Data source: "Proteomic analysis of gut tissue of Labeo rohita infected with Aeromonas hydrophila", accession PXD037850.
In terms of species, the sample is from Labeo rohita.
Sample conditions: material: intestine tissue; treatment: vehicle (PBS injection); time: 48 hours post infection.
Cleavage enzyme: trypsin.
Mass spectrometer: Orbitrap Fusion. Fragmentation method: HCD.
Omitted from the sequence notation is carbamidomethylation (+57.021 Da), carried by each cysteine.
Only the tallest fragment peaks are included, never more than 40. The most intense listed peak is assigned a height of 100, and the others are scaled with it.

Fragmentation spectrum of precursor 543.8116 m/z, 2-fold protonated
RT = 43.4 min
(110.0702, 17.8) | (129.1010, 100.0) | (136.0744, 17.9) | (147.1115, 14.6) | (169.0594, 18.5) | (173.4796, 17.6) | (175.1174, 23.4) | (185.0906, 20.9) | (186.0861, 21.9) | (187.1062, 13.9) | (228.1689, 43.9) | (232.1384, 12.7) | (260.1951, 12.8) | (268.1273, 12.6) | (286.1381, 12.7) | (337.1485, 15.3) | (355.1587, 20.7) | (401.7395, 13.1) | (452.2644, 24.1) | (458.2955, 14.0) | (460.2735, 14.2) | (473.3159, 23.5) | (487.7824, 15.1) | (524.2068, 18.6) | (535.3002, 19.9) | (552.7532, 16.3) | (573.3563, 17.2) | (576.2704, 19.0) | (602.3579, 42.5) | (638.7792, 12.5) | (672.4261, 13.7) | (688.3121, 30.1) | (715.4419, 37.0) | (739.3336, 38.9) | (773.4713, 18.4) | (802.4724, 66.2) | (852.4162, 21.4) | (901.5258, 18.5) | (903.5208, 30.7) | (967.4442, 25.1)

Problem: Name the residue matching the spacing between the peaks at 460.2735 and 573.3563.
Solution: Subtraction gives 113.0828, which matches the residue mass of leucine or isoleucine (L/I) (113.0841).

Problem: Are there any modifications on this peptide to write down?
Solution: No reportable modification.

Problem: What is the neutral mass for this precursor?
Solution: Neutral mass = 2 × (m/z − 1.00728) = 1085.609 Da.

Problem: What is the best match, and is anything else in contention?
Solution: QGQSLLALEK - 0.98

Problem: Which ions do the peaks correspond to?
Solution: 129.1010 -> y1-H2O | 147.1115 -> y1 | 169.0594 -> b2-NH3 | 186.0861 -> b2 | 460.2735 -> y4 | 573.3563 -> y5 | 773.4713 -> y7 | 901.5258 -> y8

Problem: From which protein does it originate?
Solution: Actin-binding LIM 3 isoform X4 (ROHU_023613, A0A498MV69), residues 162 to 171; the same sequence is also encoded elsewhere (other genes: 1).

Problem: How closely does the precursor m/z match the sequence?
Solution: Theoretical m/z = 543.8113, thus error = +0.5 ppm.

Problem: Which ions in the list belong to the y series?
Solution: y1, y4, y5, y7 and y8.